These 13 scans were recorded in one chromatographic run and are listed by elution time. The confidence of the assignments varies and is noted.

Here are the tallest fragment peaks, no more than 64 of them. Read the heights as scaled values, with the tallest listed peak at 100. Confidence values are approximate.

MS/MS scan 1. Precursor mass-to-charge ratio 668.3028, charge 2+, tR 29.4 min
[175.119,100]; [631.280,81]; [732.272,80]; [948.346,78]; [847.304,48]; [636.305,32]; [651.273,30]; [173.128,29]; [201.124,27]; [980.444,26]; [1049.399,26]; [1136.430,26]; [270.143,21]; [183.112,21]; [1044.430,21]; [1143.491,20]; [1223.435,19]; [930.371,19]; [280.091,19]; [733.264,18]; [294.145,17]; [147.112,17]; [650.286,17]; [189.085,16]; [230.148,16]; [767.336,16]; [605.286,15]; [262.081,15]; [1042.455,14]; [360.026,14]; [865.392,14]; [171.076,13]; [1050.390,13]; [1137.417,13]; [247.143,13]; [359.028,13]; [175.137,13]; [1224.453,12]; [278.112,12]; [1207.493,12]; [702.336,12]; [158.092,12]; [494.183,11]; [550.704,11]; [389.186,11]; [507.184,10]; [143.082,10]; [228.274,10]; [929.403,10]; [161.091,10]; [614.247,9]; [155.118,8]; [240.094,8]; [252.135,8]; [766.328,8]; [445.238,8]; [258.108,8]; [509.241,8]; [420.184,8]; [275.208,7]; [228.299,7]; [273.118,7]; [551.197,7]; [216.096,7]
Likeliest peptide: KYN(deam)YGAETNM(ox)K, moderate
Interpreted peaks:
147.112 y1
230.148 y2-CH4SO
294.145 y2
389.186 b3-H2O
445.238 y4-CH4SO
509.241 y4
702.336 y7-CH4SO
766.328 y7
929.403 y8
1042.455 b9
1044.430 y9
1143.491 y10-CH4SO
1207.493 y10

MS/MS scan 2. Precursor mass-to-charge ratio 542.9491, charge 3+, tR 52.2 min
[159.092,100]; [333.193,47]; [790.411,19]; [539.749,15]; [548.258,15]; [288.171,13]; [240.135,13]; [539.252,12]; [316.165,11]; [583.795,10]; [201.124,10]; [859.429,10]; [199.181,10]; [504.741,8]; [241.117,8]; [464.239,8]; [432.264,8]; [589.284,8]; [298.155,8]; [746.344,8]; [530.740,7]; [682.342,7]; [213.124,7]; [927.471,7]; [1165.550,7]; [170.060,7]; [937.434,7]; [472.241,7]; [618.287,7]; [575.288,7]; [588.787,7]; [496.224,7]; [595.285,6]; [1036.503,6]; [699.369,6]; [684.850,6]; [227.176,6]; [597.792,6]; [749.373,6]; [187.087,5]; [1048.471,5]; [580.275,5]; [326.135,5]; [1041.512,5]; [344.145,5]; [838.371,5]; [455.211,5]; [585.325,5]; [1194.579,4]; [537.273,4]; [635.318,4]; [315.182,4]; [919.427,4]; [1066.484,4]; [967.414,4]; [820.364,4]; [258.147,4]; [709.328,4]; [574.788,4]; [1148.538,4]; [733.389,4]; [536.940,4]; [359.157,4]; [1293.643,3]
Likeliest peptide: KEVDINHGDSVVWK picked at isotope +1, very strong
Interpreted peaks:
159.092 imm. W
240.135 b2-H2O
241.117 b2-NH3
258.147 b2
315.182 y2-H2O
316.165 y2-NH3
326.135 int. EVD-H2O
333.193 y2
344.145 int. EVD
359.157 int. GDSV
432.264 y3
455.211 b4-NH3
464.239 y8^2
472.241 b4
496.224 b9-NH3^2
504.741 b9^2
536.940 precursor-NH3^3
537.273 precursor-NH3^3 isotope
539.252 b10-H2O^2
539.749 b10-NH3^2
548.258 b10^2
585.325 b5
588.787 b11-H2O^2
589.284 b11-NH3^2
597.792 b11^2
635.318 y11^2
682.342 b6-NH3
684.850 y12^2
699.369 b6
733.389 y6
749.373 y13^2
790.411 y7
927.471 y8
1041.512 y9
1194.579 b11
1293.643 b12

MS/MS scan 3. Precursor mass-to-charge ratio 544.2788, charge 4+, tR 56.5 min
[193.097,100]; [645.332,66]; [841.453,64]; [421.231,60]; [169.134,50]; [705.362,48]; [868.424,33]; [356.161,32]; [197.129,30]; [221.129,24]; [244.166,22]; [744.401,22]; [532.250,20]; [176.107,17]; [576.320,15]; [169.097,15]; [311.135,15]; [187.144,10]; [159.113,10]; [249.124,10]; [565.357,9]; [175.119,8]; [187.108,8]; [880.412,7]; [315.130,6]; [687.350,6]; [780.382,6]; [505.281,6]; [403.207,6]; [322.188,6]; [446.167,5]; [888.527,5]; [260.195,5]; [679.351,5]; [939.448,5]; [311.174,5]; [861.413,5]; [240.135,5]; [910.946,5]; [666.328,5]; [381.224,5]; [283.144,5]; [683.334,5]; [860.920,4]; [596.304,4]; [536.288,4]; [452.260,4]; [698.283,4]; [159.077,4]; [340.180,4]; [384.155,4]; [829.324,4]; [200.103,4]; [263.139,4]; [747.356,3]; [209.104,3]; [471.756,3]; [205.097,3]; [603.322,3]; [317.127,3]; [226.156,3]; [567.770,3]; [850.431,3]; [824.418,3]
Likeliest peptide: VSAPVNLYHSHDAW(diox)LAHPK, very weak
Interpreted peaks:
159.113 a2
169.097 b2-H2O
187.108 b2
226.156 y2-H2O
240.135 b3-H2O
244.166 y2
381.224 y3
452.260 y4
747.356 y12^2
860.920 y14^2

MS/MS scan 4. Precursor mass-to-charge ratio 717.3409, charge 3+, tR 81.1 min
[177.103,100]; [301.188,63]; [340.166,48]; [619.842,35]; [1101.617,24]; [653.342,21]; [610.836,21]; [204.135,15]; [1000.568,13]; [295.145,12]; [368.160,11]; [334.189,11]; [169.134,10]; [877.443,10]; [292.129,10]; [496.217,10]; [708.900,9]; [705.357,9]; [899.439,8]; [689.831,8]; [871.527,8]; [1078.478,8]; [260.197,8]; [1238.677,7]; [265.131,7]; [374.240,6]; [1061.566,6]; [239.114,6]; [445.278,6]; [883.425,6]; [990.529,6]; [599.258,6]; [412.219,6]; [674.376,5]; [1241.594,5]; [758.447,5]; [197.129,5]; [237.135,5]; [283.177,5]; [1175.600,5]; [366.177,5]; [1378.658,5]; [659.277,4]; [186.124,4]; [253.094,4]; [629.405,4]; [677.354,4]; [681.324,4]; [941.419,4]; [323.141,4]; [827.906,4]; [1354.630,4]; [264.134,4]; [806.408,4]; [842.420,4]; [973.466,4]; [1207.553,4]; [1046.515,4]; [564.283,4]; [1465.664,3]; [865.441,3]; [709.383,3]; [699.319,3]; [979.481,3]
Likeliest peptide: (cam)-FYQYIHDQVGHGAFEPGK, strong
Interpreted peaks:
177.103 a1
186.124 y2-H2O
204.135 y2
253.094 int. HD
264.134 int. YQ-CO
283.177 y3-H2O
292.129 int. YQ
301.188 y3
340.166 a2
366.177 int. IHD
368.160 b2
412.219 y4-H2O
496.217 b3
659.277 b4
681.324 y13-NH3^2
689.831 y13^2
705.357 y7
827.906 y15^2
842.420 y8
883.425 y16-NH3^2
899.439 y9
973.466 y17^2
1241.594 y12
1378.658 y13

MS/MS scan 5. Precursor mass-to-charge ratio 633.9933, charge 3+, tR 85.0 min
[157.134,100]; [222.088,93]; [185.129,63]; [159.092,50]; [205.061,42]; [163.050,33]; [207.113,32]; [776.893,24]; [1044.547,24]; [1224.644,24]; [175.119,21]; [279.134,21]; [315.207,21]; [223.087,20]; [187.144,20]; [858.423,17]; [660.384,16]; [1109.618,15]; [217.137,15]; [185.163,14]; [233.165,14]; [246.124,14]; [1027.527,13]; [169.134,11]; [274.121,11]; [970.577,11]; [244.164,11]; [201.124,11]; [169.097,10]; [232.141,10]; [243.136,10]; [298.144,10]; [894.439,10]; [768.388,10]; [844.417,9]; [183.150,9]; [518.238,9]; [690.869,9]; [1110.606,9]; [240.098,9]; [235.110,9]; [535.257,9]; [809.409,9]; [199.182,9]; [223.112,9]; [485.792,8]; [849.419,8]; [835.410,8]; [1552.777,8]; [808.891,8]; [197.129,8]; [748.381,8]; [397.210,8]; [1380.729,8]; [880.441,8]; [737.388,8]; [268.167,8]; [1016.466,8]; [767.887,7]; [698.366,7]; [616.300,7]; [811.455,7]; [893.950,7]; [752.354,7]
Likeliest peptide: no confident match

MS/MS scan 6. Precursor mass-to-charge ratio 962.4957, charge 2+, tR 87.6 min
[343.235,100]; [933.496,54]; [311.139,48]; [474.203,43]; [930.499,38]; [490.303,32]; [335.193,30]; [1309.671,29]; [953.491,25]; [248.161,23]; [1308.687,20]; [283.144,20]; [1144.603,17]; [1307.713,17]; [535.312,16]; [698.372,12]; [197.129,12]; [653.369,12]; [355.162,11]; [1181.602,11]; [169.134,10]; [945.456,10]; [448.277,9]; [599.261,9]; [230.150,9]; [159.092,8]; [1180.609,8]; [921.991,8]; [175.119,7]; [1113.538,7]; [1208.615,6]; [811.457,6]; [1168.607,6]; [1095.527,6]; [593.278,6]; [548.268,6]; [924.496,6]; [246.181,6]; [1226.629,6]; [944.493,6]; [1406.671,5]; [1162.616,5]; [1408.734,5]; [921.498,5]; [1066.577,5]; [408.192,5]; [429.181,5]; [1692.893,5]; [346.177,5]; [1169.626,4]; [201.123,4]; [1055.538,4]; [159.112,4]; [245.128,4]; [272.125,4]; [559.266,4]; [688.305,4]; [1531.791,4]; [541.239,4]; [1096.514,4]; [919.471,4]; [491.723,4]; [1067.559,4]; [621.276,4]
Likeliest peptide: (ac)-AEAM(ox)RPAQSILYSLSTK, weak
Interpreted peaks:
230.150 y2-H2O
248.161 y2
335.193 y3
448.277 y4
491.723 b9-H2O^2
535.312 y5
548.268 b10-H2O^2
599.261 b5-H2O
698.372 y6
811.457 y7
930.499 precursor-CH4SO^2
953.491 precursor-H2O^2
1095.527 b10-H2O
1096.514 b10-NH3
1113.538 b10
1162.616 b11-CH4SO
1208.615 b11-H2O
1226.629 b11
1307.713 y12

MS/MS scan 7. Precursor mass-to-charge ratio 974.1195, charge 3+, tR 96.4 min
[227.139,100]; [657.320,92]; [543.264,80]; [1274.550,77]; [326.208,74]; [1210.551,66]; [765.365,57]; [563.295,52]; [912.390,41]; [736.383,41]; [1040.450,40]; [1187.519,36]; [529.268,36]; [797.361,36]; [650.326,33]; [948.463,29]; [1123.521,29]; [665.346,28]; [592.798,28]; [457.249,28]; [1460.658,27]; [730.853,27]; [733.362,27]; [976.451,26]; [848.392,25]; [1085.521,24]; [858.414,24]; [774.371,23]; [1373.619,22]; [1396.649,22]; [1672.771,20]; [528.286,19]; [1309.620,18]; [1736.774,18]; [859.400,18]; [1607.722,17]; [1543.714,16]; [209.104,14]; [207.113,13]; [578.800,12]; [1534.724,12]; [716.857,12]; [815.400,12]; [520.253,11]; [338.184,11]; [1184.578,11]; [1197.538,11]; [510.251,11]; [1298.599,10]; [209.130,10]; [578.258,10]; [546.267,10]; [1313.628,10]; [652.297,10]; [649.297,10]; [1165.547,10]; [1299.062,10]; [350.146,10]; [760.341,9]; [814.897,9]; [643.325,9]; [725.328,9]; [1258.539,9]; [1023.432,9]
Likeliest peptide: (ac)-AIVMAHAPDHVEFSVSFQDM(ox)SPQYR, strong
Interpreted peaks:
209.104 int. AH
209.130 b2-H2O
227.139 b2
326.208 b3
338.184 y2
350.146 int. PDH
457.249 b4
528.286 b5
543.264 b10^2
546.267 y4-NH3
563.295 y4
578.258 int. PDHVE
592.798 b11^2
650.326 y5
657.320 b12^2
665.346 b6
725.328 int. PDHVEF
730.853 b13^2
733.362 y6-CH4SO
736.383 b7
765.365 b14-H2O^2
774.371 b14^2
797.361 y6
814.897 b15-H2O^2
815.400 b15-H2O^2 isotope
848.392 y7-CH4SO
858.414 b16-H2O^2
912.390 y7
948.463 b9
976.451 y8-CH4SO
1023.432 y8-NH3
1040.450 y8
1085.521 b10
1123.521 y9-CH4SO
1187.519 y9
1210.551 y10-CH4SO
1274.550 y10
1309.620 y11-CH4SO
1313.628 b12
1373.619 y11
1396.649 y12-CH4SO
1460.658 y12
1543.714 y13-CH4SO
1607.722 y13
1672.771 y14-CH4SO
1736.774 y14

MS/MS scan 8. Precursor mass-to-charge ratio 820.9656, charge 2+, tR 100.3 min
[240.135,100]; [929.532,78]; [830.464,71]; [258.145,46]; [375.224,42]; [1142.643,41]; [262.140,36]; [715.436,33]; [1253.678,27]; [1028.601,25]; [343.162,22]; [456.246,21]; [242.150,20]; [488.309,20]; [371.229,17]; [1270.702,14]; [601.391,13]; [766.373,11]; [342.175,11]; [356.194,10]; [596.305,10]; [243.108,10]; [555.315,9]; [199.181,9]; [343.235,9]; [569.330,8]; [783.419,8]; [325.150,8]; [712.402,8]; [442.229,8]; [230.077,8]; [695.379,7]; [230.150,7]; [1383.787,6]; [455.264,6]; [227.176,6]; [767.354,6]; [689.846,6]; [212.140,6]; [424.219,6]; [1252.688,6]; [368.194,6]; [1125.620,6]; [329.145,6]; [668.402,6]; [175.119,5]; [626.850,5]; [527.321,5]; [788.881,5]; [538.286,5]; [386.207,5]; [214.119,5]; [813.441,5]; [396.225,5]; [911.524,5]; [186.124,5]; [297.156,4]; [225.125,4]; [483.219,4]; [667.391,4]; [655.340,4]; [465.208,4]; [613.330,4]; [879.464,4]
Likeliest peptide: GSIIQNVVN(deam)NLIIDK, very strong
Interpreted peaks:
186.124 int. NV-CO
199.181 int. II-CO
214.119 int. NV
227.176 int. II
230.077 int. N(deam)N
230.150 a3
240.135 b3-H2O
242.150 int. IQ
243.108 int. QN
258.145 b3
262.140 y2
329.145 int. VN(deam)N
342.175 int. QNV
343.162 int. N(deam)NL
343.235 a4
356.194 int. IQN
371.229 b4
375.224 y3
442.229 int. VN(deam)NL
455.264 int. IQNV
456.246 int. N(deam)NLI
488.309 y4
596.305 b6-NH3
601.391 y5
613.330 b6
626.850 y11-H2O^2
695.379 b7-NH3
712.402 b7
715.436 y6
813.441 y7-NH3
830.464 y7
911.524 y8-H2O
929.532 y8
1028.601 y9
1125.620 y10-NH3
1142.643 y10
1252.688 y11-H2O
1253.678 y11-NH3
1270.702 y11
1383.787 y12

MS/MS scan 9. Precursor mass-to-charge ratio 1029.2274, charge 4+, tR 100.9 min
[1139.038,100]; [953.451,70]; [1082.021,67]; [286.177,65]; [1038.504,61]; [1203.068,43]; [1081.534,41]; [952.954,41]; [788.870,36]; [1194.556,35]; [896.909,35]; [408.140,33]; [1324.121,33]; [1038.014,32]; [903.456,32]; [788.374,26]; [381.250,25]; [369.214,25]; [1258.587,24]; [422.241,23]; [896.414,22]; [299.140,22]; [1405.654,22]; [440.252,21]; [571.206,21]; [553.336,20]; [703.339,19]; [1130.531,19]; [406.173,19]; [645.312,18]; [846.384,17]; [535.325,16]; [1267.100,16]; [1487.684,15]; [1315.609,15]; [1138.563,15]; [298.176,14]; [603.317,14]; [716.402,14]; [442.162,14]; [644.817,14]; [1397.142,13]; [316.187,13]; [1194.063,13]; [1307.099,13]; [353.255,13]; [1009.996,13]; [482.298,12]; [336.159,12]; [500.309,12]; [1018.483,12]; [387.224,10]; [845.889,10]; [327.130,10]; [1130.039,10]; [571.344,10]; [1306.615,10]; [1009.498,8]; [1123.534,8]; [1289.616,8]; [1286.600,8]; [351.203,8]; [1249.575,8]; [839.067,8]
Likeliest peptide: ALTITAYYDEYYNQQNSGILTDATDRN(deam)DLSPNSETR, strong
Interpreted peaks:
286.177 b3
298.176 int. LSP
299.140 int. SPN
316.187 int. TIT
336.159 int. TAY
381.250 b4-H2O
387.224 int. TITA
406.173 int. YNQ
408.140 int. YDE
442.162 int. YYD
482.298 b5-H2O
500.309 b5
553.336 b6-H2O
571.206 int. YYDE
571.344 b6
645.312 y11^2
703.339 y6
716.402 b7-H2O
788.870 y14^2
846.384 y15^2
896.909 y16^2
903.456 y8
953.451 y17^2
1009.996 y18^2
1018.483 y9
1038.504 y19^2
1082.021 y20^2
1123.534 b10-H2O
1130.039 y21-H2O^2
1130.531 y21-NH3^2
1139.038 y21^2
1194.063 y22-H2O^2
1194.556 y22-NH3^2
1203.068 y22^2
1258.587 y23-NH3^2
1267.100 y23^2
1286.600 b11-H2O
1289.616 y11
1315.609 y24-NH3^2
1324.121 y24^2
1397.142 y25-NH3^2
1405.654 y25^2
1487.684 y13-H2O

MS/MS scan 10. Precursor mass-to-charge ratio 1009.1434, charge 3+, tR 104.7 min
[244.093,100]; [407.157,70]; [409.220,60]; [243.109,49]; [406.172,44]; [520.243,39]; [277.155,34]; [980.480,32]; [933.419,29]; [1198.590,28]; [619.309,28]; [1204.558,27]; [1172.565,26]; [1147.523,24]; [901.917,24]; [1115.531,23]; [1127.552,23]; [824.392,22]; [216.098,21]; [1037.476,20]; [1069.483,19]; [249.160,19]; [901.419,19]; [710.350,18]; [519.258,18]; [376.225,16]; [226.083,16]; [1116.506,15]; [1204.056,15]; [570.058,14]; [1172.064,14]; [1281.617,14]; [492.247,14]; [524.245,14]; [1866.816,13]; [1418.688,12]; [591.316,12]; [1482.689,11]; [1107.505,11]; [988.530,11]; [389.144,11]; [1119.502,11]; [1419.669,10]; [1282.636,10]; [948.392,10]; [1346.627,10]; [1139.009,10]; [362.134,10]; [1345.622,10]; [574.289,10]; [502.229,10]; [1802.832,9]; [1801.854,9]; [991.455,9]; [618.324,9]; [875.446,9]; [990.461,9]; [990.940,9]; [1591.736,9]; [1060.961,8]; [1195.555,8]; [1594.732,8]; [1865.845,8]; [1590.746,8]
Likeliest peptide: NQYLVLGVGTN(deam)PNGDHM(ox)AFGVNSVDSFR, very weak; alternatively N(deam)QYLVLGVGTNPNGDHM(ox)AFGVNSVDSFR, very weak; alternatively NQYLVLGVGTNPNGDHM(ox)AFGVNSVDSFR picked at isotope +1, very weak; alternatively NQYLVLGVGTNPN(deam)GDHM(ox)AFGVNSVDSFR, very weak
Interpreted peaks for the first candidate:
226.083 b2-NH3
243.109 b2
376.225 int. YLV
389.144 b3-NH3
406.172 b3
409.220 y3
502.229 b4-NH3
519.258 b4
524.245 y4
618.324 b5
710.350 y6
824.392 y7
901.419 y17-CH4SO^2
901.917 y17-CH4SO^2 isotope
933.419 y17^2
980.480 y9
990.940 y18^2
1060.961 y20-H2O^2
1119.502 y21^2
1127.552 y10
1139.009 y22-H2O^2
1195.555 y23-H2O^2
1198.590 y11
1204.558 y23^2
1345.622 y12
1346.627 y12 isotope
1418.688 y13-CH4SO
1482.689 y13
1865.845 y17

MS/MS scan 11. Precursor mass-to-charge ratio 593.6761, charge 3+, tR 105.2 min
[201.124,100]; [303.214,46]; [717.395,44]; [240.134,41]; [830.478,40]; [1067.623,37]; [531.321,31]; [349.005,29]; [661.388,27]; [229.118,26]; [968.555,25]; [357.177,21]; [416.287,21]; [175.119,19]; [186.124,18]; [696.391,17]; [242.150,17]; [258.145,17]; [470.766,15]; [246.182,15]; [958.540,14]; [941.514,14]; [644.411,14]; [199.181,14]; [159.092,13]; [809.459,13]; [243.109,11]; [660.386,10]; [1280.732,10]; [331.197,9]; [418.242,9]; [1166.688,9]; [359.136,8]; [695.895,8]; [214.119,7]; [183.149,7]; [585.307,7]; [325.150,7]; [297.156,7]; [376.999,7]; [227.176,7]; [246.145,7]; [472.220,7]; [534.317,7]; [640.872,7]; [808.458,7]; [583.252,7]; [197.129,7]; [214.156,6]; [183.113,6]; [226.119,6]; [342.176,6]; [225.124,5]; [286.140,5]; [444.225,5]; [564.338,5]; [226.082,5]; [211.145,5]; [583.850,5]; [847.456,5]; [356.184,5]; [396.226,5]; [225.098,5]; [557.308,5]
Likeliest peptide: GSIIQNVVN(-nh3)NLIIDKR, very weak; alternatively GSIIQNVVNN(-nh3)LIIDKR, very weak
Localization is not certain.
Interpreted peaks for the first candidate:
175.119 y1
240.134 b3-H2O
258.145 b3
303.214 y2
325.150 int. N(-nh3)NL
342.176 int. QNV
418.242 y3
531.321 y4
534.317 y9^2
583.850 y10^2
640.872 y11^2
644.411 y5
695.895 y12-H2O^2
696.391 y12-NH3^2
968.555 y8
1067.623 y9
1166.688 y10
1280.732 y11

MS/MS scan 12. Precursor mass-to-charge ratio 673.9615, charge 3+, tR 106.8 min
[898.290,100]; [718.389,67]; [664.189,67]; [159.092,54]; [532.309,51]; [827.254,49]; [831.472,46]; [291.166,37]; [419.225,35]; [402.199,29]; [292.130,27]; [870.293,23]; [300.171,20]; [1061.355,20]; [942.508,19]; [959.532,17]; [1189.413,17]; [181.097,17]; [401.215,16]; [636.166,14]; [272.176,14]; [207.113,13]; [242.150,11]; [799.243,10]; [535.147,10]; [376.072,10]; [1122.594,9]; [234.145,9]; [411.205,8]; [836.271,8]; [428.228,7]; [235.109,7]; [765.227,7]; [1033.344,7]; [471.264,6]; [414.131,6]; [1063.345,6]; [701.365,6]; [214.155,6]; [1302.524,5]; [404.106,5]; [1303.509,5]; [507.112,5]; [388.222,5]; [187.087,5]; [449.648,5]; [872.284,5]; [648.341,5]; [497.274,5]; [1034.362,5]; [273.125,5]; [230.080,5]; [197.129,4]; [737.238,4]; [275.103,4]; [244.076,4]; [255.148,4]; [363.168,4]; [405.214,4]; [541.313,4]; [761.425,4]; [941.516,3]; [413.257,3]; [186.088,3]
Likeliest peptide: no reliable match

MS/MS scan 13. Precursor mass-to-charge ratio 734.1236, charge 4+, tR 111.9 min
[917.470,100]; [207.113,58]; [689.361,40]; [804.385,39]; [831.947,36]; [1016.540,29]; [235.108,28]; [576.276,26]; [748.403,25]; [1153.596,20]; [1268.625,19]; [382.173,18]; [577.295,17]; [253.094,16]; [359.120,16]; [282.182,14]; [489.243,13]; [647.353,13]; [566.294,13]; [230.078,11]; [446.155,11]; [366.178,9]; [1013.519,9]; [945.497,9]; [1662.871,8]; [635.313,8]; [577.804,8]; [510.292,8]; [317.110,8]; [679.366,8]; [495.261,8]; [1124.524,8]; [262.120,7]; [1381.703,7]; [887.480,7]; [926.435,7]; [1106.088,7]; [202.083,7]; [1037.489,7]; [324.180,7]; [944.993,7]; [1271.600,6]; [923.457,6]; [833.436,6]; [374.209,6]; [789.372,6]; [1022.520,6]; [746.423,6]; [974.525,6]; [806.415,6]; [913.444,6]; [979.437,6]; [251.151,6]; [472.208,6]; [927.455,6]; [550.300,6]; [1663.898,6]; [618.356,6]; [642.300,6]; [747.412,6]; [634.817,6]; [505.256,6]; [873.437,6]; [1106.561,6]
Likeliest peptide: FSNDEIALH(ox)DLPAIIDHVLDISGQER, very weak
Interpreted peaks:
202.083 int. SN
207.113 a2
230.078 int. ND
235.108 b2
253.094 int. DH
282.182 int. LPA
317.110 int. SND
359.120 int. NDE
366.178 int. IDH
382.173 int. LH(ox)D
446.155 int. SNDE
472.208 int. NDEI
489.243 y4
495.261 int. LH(ox)DL
510.292 int. PAIID
576.276 y5
577.295 y10^2
634.817 y11^2
635.313 y11^2 isotope
647.353 int. PAIIDH
689.361 y6
804.385 y7
831.947 y15^2
833.436 b15^2
917.470 y8
1013.519 y18-H2O^2
1016.540 y9
1022.520 y18^2
1106.088 y20-NH3^2
1153.596 y10
1268.625 y11
1271.600 b11
1381.703 y12
1662.871 y15

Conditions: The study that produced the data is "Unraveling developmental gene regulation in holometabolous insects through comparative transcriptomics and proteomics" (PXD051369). The material is from Bombyx mori. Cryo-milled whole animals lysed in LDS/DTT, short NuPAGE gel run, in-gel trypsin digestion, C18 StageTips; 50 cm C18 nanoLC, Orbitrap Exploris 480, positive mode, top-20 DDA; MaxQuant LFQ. Sample conditions: material: whole animal; time: egg, freshly laid (white); stage: egg. The enzyme used for digestion was trypsin. For these measurements the instrument was Orbitrap Exploris 480 and fragmentation was done by HCD.